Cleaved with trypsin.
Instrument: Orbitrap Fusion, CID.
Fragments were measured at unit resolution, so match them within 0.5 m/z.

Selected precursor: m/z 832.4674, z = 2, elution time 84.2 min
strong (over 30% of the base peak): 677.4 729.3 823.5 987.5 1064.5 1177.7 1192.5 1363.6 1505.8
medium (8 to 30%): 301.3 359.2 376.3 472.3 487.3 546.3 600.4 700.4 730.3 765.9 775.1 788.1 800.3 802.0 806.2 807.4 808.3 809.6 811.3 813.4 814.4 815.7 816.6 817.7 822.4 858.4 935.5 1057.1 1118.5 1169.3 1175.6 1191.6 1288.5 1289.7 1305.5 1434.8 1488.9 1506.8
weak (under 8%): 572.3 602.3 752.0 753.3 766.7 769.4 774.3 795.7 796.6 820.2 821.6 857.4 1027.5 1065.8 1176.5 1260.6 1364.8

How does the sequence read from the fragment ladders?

Given a precursor m/z of 832.4674 and a charge of 2+, the neutral mass equals 1662.920 Da.

Reading the y ions from the C-terminus, with water plus a proton (19.018) as the start:
y1 376.3: +357.3 = K(+229.16)
y3 546.3: +170.0 = a gap that fits A + V, or G + L/I (order open)
y4 677.4: +131.1 = M
y6 935.5: +258.1 = possibly E + E
y7 1064.5: +129.0 = E
y8 1177.7: +113.2 = L/I
y9 1363.6: +185.9 = W
Beyond the last y ion, up to the whole peptide (MH+): 300.3 = A with the terminal +229.16

From a start of one proton (1.007), the b ions read from the N-terminal end:
b1 301.3: +300.3 = A with the terminal +229.16
b2 487.3: +186.0 = W
b3 600.4: +113.1 = L/I
b4 729.3: +128.9 = E
b5 858.4: +129.1 = E
b6 987.5: +129.1 = E
b7 1118.5: +131.0 = M
b8 1175.6: +57.1 = G
b9 1288.5: +112.9 = L/I
Between the last b ion and the whole peptide (MH+ - H2O): 357.4 = K(+229.16)

Spectrum assigned to (+229.16)-AWLEEEMGIK(+229.16) (calc. 1662.906 Da). These steps cannot tell L from I.

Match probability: 0.99
Marked peaks:
376.3  y1+
546.3  y3+
677.4  y4+
935.5  y6+
1064.5  y7+
1177.7  y8+
1363.6  y9+
301.3  b1+
487.3  b2+
600.4  b3+
729.3  b4+
858.4  b5+
987.5  b6+
1118.5  b7+
1175.6  b8+
1288.5  b9+
359.2  y1-NH3+
472.3  y2-NH3+
572.3  a3+
1260.6  a9+
823.5  precursor-H2O++
730.3  b4+ 13C
1176.5  b8+ 13C
1289.7  b9+ 13C
1364.8  y9+ 13C